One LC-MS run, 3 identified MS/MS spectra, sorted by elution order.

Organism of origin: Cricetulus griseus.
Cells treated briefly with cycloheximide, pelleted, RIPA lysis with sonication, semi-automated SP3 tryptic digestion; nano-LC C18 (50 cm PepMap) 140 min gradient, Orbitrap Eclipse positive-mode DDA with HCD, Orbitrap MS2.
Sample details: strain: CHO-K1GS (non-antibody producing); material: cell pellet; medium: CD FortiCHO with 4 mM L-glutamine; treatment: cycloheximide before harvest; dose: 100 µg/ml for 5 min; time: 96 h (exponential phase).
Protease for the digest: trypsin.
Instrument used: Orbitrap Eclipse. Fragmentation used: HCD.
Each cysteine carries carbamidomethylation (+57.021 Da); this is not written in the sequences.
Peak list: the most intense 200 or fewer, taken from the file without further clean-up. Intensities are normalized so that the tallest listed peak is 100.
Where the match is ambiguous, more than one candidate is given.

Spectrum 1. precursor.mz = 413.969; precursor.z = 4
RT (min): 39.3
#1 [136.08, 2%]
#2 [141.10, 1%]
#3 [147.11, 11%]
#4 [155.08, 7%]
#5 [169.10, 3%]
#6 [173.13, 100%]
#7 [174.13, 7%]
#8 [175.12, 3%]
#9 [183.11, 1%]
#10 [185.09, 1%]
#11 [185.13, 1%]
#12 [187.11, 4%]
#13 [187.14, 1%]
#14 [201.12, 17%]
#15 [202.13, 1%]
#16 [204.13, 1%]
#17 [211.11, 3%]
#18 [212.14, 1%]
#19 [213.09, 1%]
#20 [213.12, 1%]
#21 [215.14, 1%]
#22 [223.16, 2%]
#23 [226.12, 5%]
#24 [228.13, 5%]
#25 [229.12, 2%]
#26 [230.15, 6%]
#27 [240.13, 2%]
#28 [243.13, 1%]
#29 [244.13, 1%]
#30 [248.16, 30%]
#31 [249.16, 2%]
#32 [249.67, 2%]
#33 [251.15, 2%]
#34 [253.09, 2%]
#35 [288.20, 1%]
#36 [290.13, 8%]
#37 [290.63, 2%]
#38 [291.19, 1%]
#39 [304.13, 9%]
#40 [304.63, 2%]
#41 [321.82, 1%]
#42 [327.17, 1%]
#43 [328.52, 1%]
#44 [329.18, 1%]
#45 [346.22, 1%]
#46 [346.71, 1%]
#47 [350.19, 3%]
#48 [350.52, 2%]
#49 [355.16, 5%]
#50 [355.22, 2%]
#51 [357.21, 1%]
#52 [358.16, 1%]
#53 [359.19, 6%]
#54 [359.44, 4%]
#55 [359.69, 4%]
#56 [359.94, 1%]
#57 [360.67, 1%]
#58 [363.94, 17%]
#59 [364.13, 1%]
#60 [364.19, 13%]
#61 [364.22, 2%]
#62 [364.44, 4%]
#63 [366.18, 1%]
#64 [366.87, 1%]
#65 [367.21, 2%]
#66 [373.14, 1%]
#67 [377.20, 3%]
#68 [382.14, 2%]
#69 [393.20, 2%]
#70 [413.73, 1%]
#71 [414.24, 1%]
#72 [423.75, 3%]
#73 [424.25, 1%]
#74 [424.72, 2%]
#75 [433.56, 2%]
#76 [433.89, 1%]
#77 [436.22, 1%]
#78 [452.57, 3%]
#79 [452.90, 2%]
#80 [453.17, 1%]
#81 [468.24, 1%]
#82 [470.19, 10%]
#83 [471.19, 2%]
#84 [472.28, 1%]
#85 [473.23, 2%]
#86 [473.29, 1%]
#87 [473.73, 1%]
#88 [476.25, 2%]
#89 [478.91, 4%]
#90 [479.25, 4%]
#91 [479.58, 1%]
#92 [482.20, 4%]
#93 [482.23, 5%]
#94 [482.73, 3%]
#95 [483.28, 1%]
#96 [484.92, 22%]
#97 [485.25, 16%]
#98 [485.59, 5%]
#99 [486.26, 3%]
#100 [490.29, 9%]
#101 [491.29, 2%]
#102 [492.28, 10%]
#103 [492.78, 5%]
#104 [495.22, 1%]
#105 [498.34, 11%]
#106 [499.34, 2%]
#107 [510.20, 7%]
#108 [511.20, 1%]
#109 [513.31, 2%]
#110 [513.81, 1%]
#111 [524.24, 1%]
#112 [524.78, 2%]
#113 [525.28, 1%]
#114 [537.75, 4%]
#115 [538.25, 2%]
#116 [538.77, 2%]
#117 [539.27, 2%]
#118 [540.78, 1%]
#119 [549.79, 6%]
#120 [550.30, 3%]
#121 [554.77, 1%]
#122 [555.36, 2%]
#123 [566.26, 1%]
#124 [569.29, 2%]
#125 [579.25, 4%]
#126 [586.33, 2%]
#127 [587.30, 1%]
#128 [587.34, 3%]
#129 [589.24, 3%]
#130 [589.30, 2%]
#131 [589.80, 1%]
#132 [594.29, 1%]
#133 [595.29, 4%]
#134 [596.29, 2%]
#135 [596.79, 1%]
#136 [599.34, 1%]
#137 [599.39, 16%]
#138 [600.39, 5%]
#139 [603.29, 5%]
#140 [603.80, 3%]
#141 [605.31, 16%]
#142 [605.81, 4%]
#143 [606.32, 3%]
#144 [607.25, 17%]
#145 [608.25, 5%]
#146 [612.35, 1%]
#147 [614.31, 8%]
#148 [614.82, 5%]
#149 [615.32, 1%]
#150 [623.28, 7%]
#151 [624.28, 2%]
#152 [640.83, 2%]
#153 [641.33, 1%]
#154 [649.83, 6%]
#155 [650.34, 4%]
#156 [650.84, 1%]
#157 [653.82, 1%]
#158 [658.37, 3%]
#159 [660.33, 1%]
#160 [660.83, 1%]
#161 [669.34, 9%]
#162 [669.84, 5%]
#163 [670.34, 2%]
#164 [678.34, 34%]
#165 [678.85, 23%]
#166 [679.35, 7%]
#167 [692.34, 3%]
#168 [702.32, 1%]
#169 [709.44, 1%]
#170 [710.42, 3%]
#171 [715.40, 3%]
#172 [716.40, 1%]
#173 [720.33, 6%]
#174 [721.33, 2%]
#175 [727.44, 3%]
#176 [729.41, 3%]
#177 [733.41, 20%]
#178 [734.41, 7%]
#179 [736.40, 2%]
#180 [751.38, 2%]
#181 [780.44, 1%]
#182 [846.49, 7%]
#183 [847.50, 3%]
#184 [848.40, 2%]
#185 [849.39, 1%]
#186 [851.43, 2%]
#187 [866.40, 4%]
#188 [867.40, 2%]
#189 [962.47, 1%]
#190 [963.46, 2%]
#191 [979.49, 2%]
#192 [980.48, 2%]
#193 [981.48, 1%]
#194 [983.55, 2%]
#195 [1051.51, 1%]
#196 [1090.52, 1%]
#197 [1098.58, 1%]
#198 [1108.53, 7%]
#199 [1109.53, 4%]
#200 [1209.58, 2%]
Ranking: {"SLPGAEDHIKDLETK": 0.99}
Annotated peaks: y1 +K (147.11), y2 +T (248.16), y3 +E (377.20), y4 +L (490.29), y5 +D (605.31), y6 +K (733.41), y6^2 (367.21), y7 +I (846.49), y7^2 (423.75), y8 +H (983.55), y8^2 (492.28), y8^3 (328.52), y9 +D (1098.58), y9^2 (549.79), y9^3 (366.87), y10^2 +E (614.31), y11^2 +A (649.83), y11^3 (433.56), y12^2 +G (678.34), y12^3 (452.57), y13^3 +P (484.92), y13^4 (363.94), b2 +SL (201.12), b10^2 (524.78), b10^3 (350.19), y2-H2O (230.15), y3-H2O (359.19), y4-H2O (472.28), y6-H2O (715.40), y8-H2O^2 (483.28), y11-H2O^2 (640.83), y12-H2O^2 (669.34), b2-H2O (183.11), a2 (173.13), int. PG (155.08), int. LE-CO (215.14), int. HI-CO (223.16), int. PGA (226.12), int. DL (229.12), int. LE (243.13), int. KD (244.13), int. HI (251.15), int. DH (253.09), int. PGAE (355.16), int. IKD (357.21), int. DLE (358.16), int. EDH-H2O (364.13), int. DHI (366.18), int. GAED (373.14), int. EDH (382.14), int. AEDH (453.17), int. PGAED (470.19), int. KDLE (486.26), int. EDHI (495.22), int. PGAEDH (607.25), a2 13C (174.13), b2 13C (202.13), y2 13C (249.16), b10^3 13C (350.52), y13^4 13C (364.19), y13^4 13C2 (364.44), y7^2 13C (424.25), y11^3 13C (433.89), y12^3 13C (452.90), int. PGAED 13C (471.19), y13^3 13C (485.25), y13^3 13C2 (485.59), y4 13C (491.29), y8^2 13C (492.78), b10^2 13C (525.28), y9^2 13C (550.30), y5 13C (606.32), int. PGAEDH 13C (608.25), y10^2 13C (614.82), y10^2 13C2 (615.32), y11-H2O^2 13C (641.33), y11^2 13C (650.34), y11^2 13C2 (650.84), y12-H2O^2 13C (669.84), y12-H2O^2 13C2 (670.34), y12^2 13C (678.85), y12^2 13C2 (679.35), y6-H2O 13C (716.40), y6 13C (734.41), y7 13C (847.50)

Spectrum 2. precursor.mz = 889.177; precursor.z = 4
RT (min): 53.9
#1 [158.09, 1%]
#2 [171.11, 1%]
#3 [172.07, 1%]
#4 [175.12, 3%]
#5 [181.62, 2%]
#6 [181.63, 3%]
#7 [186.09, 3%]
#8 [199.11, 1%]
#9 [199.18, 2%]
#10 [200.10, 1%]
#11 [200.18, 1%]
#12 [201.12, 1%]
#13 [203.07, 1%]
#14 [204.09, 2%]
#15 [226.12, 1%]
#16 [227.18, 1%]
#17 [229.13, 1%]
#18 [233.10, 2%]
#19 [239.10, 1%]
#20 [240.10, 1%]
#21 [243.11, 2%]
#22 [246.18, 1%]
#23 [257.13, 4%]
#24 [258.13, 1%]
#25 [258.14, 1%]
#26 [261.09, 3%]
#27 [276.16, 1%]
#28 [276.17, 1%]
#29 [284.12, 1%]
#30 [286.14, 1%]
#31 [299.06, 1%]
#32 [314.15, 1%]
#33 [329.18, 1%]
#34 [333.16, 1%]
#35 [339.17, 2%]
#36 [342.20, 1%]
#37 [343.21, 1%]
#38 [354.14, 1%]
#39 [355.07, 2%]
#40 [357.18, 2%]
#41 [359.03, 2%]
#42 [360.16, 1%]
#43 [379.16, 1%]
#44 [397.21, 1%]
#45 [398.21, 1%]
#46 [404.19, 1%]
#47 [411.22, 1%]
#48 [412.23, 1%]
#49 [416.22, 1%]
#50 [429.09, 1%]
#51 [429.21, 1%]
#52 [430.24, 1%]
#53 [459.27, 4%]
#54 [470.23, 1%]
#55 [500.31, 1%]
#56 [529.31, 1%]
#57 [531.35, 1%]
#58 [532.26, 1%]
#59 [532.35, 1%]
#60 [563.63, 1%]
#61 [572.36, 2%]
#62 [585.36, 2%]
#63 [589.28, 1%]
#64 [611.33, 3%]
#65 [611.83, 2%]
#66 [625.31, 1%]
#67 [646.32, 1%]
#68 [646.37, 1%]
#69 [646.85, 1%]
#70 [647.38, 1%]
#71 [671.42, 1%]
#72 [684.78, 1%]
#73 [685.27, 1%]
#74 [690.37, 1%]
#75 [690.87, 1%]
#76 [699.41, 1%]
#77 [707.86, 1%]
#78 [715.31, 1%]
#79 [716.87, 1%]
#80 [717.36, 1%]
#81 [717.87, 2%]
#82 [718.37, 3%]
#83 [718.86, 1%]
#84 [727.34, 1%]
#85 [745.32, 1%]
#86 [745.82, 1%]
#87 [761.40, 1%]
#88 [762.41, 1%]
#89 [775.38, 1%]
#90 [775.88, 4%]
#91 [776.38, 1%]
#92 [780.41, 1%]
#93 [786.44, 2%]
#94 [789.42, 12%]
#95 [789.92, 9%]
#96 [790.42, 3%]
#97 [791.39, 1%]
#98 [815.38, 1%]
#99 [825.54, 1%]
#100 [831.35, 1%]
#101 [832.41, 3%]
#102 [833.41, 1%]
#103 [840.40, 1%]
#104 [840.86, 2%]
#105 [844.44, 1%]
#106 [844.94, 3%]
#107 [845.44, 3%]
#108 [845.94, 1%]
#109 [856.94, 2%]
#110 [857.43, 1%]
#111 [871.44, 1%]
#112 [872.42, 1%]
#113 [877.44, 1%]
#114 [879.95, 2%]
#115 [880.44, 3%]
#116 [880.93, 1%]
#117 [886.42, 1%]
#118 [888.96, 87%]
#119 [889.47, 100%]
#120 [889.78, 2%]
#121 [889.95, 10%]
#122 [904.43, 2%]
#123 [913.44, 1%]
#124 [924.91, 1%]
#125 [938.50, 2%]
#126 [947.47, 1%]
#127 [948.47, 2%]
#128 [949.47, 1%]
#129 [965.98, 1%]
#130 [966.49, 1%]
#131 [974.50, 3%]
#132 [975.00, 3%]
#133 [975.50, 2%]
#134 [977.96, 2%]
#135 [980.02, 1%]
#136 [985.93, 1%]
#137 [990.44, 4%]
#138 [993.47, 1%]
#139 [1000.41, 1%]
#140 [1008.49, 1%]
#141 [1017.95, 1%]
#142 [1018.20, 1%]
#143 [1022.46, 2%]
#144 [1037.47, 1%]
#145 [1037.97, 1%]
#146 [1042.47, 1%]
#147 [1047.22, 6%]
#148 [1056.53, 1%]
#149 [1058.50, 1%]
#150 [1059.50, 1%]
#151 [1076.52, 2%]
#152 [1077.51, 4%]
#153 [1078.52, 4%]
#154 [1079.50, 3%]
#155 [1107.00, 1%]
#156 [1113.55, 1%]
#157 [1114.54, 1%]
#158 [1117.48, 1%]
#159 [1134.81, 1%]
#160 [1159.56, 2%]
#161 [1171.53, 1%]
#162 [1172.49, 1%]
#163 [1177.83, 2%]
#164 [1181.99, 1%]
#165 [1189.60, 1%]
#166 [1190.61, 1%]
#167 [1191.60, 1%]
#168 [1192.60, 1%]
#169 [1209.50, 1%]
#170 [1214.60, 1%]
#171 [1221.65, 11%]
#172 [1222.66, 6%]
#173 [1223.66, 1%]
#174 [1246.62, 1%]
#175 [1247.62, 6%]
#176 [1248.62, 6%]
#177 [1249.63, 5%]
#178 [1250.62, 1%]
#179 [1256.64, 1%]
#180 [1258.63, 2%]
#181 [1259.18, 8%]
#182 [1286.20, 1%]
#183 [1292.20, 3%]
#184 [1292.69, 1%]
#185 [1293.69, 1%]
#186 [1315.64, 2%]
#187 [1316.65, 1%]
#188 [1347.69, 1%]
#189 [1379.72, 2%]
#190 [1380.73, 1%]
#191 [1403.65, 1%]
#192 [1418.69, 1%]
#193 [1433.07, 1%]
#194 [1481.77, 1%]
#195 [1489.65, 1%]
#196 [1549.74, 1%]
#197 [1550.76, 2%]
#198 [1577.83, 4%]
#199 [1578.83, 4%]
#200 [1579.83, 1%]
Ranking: {"NAAFGQSGVANSDSNSVGNAQPTSAPSVESHPVLEK": 0.90}
Annotated peaks: y2 +EK (276.16), y5 +PVL (585.36), y8 +ESH (938.50), y11 +PSV (1221.65), y11^2 (611.33), y12 +A (1292.69), y12^2 (646.85), y13 +S (1379.72), y13^2 (690.37), y15 +PT (1577.83), y15^2 (789.42), y19^2 (974.50), b2 +NA (186.09), b3 +A (257.13), b4 +F (404.19), b6 +GQ (589.28), y2-H2O (258.14), y15-H2O^2 (780.41), y16-H2O^2 (844.44), y16-NH3^2 (844.94), y19-NH3^2 (965.98), y23-NH3^2 (1159.56), b8-H2O (715.31), b9-NH3 (815.38), b16-H2O (1489.65), a2 (158.09), a3 (229.13), int. GNA (243.11), int. PTS (286.14), int. NAQ (314.15), int. FGQ (333.16), int. VLE (342.20), int. ESH (354.14), int. PTSA (357.18), b3 13C (258.13), y11^2 13C (611.83), y13^2 13C (690.87), y15^2 13C (789.92), y15^2 13C2 (790.42), y16-NH3^2 13C (845.44), y16-NH3^2 13C2 (845.94), y19-NH3^2 13C (966.49), y19^2 13C (975.00), y19^2 13C2 (975.50), y11 13C (1222.66), y11 13C2 (1223.66), y12 13C (1293.69), y13 13C (1380.73), y15 13C (1578.83), y15 13C2 (1579.83)

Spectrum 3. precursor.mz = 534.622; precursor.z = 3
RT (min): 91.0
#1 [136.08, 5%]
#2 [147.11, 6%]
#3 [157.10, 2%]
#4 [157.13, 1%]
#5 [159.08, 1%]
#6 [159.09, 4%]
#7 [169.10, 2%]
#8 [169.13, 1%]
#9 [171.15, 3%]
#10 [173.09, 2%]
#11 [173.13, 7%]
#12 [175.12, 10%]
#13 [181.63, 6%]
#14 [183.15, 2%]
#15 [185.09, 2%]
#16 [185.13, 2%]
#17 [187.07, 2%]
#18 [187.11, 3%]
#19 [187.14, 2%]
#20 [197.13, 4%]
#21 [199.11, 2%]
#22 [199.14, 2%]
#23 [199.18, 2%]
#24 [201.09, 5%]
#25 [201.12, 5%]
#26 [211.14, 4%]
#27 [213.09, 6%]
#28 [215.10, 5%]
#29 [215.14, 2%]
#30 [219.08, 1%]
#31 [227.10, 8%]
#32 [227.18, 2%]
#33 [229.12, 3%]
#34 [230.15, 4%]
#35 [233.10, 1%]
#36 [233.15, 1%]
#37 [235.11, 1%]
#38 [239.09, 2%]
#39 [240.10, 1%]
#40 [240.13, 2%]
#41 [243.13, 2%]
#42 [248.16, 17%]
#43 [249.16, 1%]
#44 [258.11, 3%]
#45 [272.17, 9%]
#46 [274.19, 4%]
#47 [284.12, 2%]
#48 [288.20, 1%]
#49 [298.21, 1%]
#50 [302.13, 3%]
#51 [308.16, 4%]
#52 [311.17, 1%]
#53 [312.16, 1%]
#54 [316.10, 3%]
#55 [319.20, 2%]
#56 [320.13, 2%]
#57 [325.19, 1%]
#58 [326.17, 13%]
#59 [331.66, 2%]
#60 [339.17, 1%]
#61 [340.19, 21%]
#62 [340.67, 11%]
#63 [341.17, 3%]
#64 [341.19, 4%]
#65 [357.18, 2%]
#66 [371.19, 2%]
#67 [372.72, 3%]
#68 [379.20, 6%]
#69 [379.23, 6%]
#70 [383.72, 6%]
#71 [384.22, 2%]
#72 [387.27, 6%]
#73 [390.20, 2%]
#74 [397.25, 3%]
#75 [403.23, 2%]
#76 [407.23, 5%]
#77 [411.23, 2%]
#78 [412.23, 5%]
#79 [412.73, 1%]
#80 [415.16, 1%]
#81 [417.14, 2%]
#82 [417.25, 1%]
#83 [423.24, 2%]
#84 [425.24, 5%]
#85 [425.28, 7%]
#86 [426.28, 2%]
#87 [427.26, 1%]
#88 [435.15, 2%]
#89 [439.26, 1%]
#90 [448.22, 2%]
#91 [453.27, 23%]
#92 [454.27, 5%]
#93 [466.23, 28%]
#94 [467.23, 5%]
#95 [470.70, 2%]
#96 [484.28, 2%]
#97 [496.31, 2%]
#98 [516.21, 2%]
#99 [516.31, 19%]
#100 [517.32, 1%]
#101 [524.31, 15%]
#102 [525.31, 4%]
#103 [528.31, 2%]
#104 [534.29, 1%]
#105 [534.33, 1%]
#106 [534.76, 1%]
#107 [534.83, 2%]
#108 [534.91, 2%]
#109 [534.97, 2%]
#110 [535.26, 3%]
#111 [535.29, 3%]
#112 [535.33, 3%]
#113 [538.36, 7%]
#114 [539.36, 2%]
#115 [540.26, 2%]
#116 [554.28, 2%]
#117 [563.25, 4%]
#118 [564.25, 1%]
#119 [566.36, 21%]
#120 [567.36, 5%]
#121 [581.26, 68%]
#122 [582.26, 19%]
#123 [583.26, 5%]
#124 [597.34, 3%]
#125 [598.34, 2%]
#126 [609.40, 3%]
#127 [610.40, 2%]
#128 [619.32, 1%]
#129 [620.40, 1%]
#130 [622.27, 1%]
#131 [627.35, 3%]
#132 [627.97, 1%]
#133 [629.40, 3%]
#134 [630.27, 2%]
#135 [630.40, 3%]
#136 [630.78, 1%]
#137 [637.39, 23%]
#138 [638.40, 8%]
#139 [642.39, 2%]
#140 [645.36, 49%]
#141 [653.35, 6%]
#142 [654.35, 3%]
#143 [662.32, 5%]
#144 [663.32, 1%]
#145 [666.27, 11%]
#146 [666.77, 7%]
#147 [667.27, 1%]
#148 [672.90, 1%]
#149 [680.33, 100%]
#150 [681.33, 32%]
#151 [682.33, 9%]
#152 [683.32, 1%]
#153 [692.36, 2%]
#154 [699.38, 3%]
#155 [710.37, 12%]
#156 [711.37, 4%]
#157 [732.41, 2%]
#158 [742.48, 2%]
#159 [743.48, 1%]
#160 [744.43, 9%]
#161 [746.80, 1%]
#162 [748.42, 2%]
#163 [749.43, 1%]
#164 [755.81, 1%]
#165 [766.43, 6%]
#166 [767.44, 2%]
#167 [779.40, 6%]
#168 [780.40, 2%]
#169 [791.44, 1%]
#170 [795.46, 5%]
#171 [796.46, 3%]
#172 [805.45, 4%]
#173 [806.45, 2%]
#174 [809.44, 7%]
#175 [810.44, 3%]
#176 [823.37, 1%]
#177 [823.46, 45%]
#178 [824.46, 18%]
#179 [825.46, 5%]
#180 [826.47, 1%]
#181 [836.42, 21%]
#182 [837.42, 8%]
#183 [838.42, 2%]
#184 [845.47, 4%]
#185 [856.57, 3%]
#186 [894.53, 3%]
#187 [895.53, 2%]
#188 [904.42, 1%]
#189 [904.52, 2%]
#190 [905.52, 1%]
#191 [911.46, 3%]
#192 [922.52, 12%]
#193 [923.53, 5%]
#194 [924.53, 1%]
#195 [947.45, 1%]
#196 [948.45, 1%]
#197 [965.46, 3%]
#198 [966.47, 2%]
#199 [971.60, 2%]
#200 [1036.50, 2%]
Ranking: {"IPELLAEGVVDSMTK": 0.95}
Annotated peaks: y1 +K (147.11), y2 +T (248.16), y3 +M (379.20), y4 +S (466.23), y5 +D (581.26), y6 +V (680.33), y6^2 (340.67), y7 +V (779.40), y7^2 (390.20), y8 +G (836.42), y9 +E (965.46), y10 +A (1036.50), b2 +IP (211.14), b3 +E (340.19), b4 +L (453.27), b5 +L (566.36), b6 +A (637.39), b7 +E (766.43), b8 +G (823.46), b9 +V (922.52), y2-H2O (230.15), y4-H2O (448.22), y5-H2O (563.25), y6-H2O (662.32), y6-H2O^2 (331.66), y9-H2O (947.45), b7-H2O (748.42), b8-H2O (805.45), b9-H2O (904.52), a2 (183.15), a4 (425.28), a5 (538.36), a6 (609.40), a8 (795.46), a9 (894.53), int. GV (157.10), int. LA-CO (157.13), int. EG-CO (159.08), int. VV-CO (171.15), int. AE-CO (173.09), int. LA (185.13), int. EG (187.07), int. VD-CO (187.11), int. PE-CO (199.11), int. VV (199.14), int. LL-CO (199.18), int. AE (201.09), int. VD (215.10), int. EL-CO (215.14), int. SM (219.08), int. PE (227.10), int. LL (227.18), int. MT (233.10), int. AEG-H2O (240.10), int. EL (243.13), int. AEG (258.11), int. VDS-H2O (284.12), int. LLA (298.21), int. VDS (302.13), int. SMT (320.13), int. AEGV (357.18), int. LAEG (371.19), int. ELLA (427.26), int. DSMT (435.15), int. PELLA (524.31), int. PELLAE (653.35), y2 13C (249.16), y6^2 13C (341.17), b3 13C (341.19), a4 13C (426.28), b4 13C (454.27), y4 13C (467.23), int. PELLA 13C (525.31), a5 13C (539.36), y5-H2O 13C (564.25), b5 13C (567.36), y5 13C (582.26), y5 13C2 (583.26), a6 13C (610.40), b6 13C (638.40), int. PELLAE 13C (654.35), y6-H2O 13C (663.32), y6 13C (681.33), y6 13C2 (682.33), b7-H2O 13C (749.43), b7 13C (767.44), y7 13C (780.40), a8 13C (796.46), b8-H2O 13C (806.45), b8 13C (824.46), b8 13C2 (825.46), b8 13C3 (826.47), y8 13C (837.42), y8 13C2 (838.42), a9 13C (895.53), b9-H2O 13C (905.52), b9 13C (923.53), b9 13C2 (924.53), y9-H2O 13C (948.45), y9 13C (966.47)